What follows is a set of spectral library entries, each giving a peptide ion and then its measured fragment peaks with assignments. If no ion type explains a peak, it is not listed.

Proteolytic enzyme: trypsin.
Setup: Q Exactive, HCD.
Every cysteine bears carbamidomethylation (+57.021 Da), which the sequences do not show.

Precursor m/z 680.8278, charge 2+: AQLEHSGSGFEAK
110.071 9 imm. H
120.081 11 imm. F
129.102 44 y1-H2O
130.086 19 y1-NH3
147.113 59 y1
183.076 28 b2-NH3
200.103 100 b2
200.139 12 y2-H2O
218.149 62 y2
242.149 9 int QL
313.186 32 b3
329.183 9 y3-H2O
442.229 10 b4
460.216 27 y9++
515.733 9 y10-H2O++
524.735 12 y10++
551.287 16 y5
579.286 22 b5
581.280 52 y11++
638.320 10 y6
645.308 11 y12++
666.322 11 b6
671.826 34 precursor-H2O++
695.335 21 y7
782.365 55 y8
919.424 59 y9
1014.470 15 b10
1048.463 31 y10
1143.502 34 b11
1161.551 34 y11
1214.543 17 b12
How sure: secure, 99%

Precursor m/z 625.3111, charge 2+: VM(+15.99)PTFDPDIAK
120.081 12 imm. F
129.103 8 y1-H2O
147.113 10 y1
183.113 4 b2-CH4SO
200.139 6 y2-H2O
201.123 5 y2-NH3
218.150 4 y2
247.111 24 b2
326.172 5 int PDI
331.234 6 y3
397.209 4 int PDIA
461.203 19 int PTFD
502.258 28 y9++
543.314 59 y5
575.776 4 y10++
593.314 5 precursor-CH4SO++
658.338 6 y6
673.279 7 int PTFDPD
805.409 13 y7
906.455 10 y8
985.500 5 y9-H2O
1003.508 100 y9
How sure: secure, 99%

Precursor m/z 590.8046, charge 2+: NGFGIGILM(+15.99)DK
84.081 10 imm. K-NH3
86.097 100 imm. L/I
87.056 9 a1
88.040 8 imm. D
120.081 72 imm. F
129.102 31 y1-H2O
144.076 6 a2
147.113 11 y1
172.071 21 b2
228.134 7 int GIG
244.129 7 y2-H2O
319.139 22 b3
359.134 7 b4-NH3
376.158 8 b4
409.173 7 y3
522.259 11 y4
628.365 13 y6-CH4SO
692.364 33 y6
798.471 13 y8-CH4SO
862.467 22 y8
How sure: secure, 99%

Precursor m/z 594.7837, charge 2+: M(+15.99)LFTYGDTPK
84.081 13 imm. K-NH3
86.097 89 imm. L/I
120.081 29 imm. F
129.102 21 y1-H2O
130.086 6 y1-NH3
136.076 19 imm. Y
147.113 14 y1
197.129 13 b2-CH4SO
226.155 6 y2-H2O
233.132 100 a2
244.165 28 y2
261.127 39 b2
344.197 9 b3-CH4SO
345.213 14 y3
408.194 23 b3
517.259 19 y5
562.784 13 precursor-CH4SO++
680.324 22 y6
781.372 41 y7
910.436 8 y8-H2O
928.440 60 y8
1041.529 6 y9
How sure: secure, 99%

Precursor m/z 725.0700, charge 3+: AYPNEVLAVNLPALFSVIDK
207.112 25 a2
235.107 8 b2
262.139 5 y2
282.180 9 int LPA
285.155 6 int AVN
341.145 14 int PNE
375.224 5 y3
398.239 4 int LAVN
440.212 15 int PNEV
495.286 34 y9++
553.296 10 int PNEVL
561.323 10 y5
615.351 6 int PALFSV
624.334 22 int PNEVLA
674.311 7 b6
708.391 21 y6
787.395 8 b7
821.476 16 y7
892.513 15 y8
957.504 7 b9
989.564 100 y9
1071.542 7 b10
1102.648 6 y10
1216.689 8 y11
How sure: secure, 99%

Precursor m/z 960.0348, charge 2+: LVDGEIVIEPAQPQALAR
175.119 9 y1
185.164 7 a2
213.160 6 b2
243.134 3 int EI
246.155 3 y2
300.155 6 int GEI
302.098 11 int DGE
326.243 3 int IVI
328.188 4 b3
399.224 5 int GEIV
401.165 4 int VDGE
415.181 20 int DGEI
455.286 3 int EIVI
486.255 5 a5
496.242 6 b5-H2O
514.251 31 b5
599.341 8 a6
609.325 4 b6-H2O
627.335 33 b6
655.388 18 y6
698.410 4 a7
726.403 17 b7
783.452 4 y7
839.492 7 b8
951.537 100 y9
968.529 7 b9
1062.561 3 y10-H2O
1063.556 3 y10-NH3
1080.578 52 y10
1193.662 59 y11
1292.732 46 y12
1405.822 14 y13
How sure: secure, 99%